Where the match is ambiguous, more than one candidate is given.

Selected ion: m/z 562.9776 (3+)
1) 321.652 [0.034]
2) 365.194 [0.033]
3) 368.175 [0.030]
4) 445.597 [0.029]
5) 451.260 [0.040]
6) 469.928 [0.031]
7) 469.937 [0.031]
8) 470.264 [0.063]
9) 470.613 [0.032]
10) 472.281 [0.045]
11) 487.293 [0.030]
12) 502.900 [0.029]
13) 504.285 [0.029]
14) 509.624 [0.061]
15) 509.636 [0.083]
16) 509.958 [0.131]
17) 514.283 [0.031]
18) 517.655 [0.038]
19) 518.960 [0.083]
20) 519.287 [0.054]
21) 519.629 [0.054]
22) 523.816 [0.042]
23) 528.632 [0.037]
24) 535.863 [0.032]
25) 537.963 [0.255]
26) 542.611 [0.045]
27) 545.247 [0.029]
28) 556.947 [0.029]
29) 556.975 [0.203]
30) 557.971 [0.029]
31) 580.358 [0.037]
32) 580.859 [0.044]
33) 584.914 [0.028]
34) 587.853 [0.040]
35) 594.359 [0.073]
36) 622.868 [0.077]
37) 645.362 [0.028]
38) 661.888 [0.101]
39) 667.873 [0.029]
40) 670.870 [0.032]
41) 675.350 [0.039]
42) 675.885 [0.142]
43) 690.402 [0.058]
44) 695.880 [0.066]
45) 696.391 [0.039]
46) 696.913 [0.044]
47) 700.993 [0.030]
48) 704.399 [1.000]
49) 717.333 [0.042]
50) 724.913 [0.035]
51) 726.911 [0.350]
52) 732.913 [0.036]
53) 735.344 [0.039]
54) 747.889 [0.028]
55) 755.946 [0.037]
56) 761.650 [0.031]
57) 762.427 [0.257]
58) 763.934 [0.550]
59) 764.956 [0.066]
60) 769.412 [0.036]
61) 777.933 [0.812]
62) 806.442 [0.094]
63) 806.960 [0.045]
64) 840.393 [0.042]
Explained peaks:
| m/z | ion |
|---|---|
| 726.911 | y13 2+ |
| 762.427 | y14 2+ +A |
| 487.293 | b8 2+ |
| 594.359 | b10 2+ +TL |
| 675.885 | b11 2+ +Y |
| 704.399 | b12 2+ +G |
| 777.933 | b13 2+ +F |
| 806.442 | b14 2+ +G |
| 695.880 | b12-NH3 2+ |
| 769.412 | b13-NH3 2+ |
| 556.975 | p-H2O 3+ |
Potential peptides: {"YALKRQGRTLYGFGG": "99%"}
Chemical formula: C77H119N23O20; Calculated monoisotopic mass: 1685.9002 Da; Precursor mass error: +6.4 ppm; Share of listed intensity explained: 50%; Bond coverage: 8 of 14

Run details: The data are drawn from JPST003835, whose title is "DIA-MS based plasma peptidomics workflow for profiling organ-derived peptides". Organism(s): Mus musculus. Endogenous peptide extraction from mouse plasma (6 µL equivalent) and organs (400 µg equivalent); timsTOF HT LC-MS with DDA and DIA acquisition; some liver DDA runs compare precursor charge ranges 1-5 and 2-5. Sample conditions: material: cerebellum; extract: endogenous peptide extract. Protease digestion: not performed. Tandem mass spectra were obtained on timsTOF HT.